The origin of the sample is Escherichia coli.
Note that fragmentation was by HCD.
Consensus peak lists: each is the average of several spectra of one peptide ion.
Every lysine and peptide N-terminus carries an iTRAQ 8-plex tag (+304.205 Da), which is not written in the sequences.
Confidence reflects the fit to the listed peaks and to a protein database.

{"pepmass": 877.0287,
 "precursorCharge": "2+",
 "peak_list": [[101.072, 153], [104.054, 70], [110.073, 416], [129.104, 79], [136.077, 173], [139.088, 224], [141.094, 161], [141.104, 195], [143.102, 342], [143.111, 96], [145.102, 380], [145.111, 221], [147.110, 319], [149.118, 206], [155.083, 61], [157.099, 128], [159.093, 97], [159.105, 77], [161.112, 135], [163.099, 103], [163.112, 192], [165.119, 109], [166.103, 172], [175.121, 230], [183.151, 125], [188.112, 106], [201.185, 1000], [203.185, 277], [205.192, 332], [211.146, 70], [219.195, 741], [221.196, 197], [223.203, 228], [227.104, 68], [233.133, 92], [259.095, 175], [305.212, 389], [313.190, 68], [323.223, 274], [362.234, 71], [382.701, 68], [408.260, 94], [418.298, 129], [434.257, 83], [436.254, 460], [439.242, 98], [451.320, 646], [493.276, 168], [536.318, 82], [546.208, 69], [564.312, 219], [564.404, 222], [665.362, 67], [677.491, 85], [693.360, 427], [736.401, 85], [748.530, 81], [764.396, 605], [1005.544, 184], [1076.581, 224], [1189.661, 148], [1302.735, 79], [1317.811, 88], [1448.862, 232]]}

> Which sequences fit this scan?
MGAEAIQALLK (prob. 0.99)

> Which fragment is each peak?
101.072 immonium Q, 104.054 immonium M, 305.212 tag ion, 313.190 int. AIQ, 408.260 a1, 436.254 b1, 451.320 y1, 493.276 b2, 536.318 a3, 564.312 b3, 564.404 y2, 665.362 a4, 677.491 y3, 693.360 b4, 736.401 a5, 748.530 y4, 764.396 b5, 1005.544 b7, 1076.581 b8, 1189.661 b9, 1302.735 b10, 1317.811 y10

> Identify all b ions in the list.
b1, b2, b3, b4, b5, b7, b8, b9 and b10.